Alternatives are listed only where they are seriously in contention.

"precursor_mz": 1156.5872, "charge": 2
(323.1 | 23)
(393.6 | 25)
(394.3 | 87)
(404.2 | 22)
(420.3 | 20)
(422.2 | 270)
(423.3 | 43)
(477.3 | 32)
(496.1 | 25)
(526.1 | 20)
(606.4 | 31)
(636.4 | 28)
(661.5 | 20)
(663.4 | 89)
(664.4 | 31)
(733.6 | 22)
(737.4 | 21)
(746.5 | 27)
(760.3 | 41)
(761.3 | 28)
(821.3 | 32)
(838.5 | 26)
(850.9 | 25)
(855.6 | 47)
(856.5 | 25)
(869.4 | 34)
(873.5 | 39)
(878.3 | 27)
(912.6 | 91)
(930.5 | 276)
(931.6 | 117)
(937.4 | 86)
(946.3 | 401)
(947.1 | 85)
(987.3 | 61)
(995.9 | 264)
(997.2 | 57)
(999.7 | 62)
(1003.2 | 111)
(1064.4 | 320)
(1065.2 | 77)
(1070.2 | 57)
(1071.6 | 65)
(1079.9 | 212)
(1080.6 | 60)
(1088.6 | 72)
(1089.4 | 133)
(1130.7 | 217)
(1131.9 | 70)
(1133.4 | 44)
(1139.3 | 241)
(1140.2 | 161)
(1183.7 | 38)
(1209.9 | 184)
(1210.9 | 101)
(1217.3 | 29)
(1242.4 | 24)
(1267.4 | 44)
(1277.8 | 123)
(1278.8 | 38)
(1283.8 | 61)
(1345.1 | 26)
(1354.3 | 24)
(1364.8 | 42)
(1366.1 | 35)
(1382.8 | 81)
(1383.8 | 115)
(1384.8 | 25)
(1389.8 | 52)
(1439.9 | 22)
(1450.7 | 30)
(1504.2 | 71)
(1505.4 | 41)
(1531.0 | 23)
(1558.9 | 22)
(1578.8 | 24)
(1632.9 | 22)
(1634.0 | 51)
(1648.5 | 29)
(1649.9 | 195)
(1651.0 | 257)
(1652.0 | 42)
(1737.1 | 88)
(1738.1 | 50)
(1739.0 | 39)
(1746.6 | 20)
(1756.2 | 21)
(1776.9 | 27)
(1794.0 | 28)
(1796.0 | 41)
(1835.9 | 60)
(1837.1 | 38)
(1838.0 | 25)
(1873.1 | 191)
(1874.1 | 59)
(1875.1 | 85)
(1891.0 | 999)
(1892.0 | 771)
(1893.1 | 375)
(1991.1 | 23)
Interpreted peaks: 323.1 b3, 394.3 a4, 404.2 b4-18, 420.3 y4, 422.2 b4, 423.3 b4 M+1, 477.3 y5, 606.4 y6, 663.4 y7 or b7, 855.6 y9-18, 873.5 y9, 912.6 y10-18, 930.5 y10, 931.6 y10 M+1, 946.3 y19(2+), 995.9 y20(2+), 1064.4 y21(2+), 1079.9 b22(2+), 1130.7 y12, 1277.8 y13, 1278.8 y13 M+1, 1283.8 b12, 1364.8 b13-18, 1382.8 b13, 1439.9 b14, 1649.9 y16 or b16, 1737.1 y17, 1738.1 y17 M+1, 1776.9 y18-17, 1794.0 y18, 1835.9 b18, 1875.1 b19-18, 1891.0 y19, 1892.0 y19 M+1
Proposed peptide: GQHVPGSPFQFTVGPLGEGGAHK[Label:13C(6)15N(2)]
Conf.: very strong, 99%
Elemental formula: C98[13C]6H154N28[15N]2O30 | Precursor mass error: +0.4 ppm | Cleavages seen: 14 of 22 | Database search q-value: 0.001 | Measured neutral mass: 2311.160 Da | Order not shown by the fragments: G1-Q2, S7-Q10, P15-G17, G20-H22

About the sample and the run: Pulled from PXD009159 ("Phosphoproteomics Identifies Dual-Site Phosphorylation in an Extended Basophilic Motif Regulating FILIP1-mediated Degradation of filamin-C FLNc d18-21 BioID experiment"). Species: Mus musculus. Recorded for this sample: strain: C2; material: myotubes; treatment: electrical pulse stimulation 4 h; time: differentiation day 4; extract: streptavidin pull-down of biotinylated proteins; mixed conditions: BirA* control, BirA*-FLNc d18-21 with biotin, BirA*-FLNc d18-21 without biotin. The protease here was trypsin. Acquisition instrument: LTQ Orbitrap Elite. Expect fragment mass errors of up to 0.5 m/z.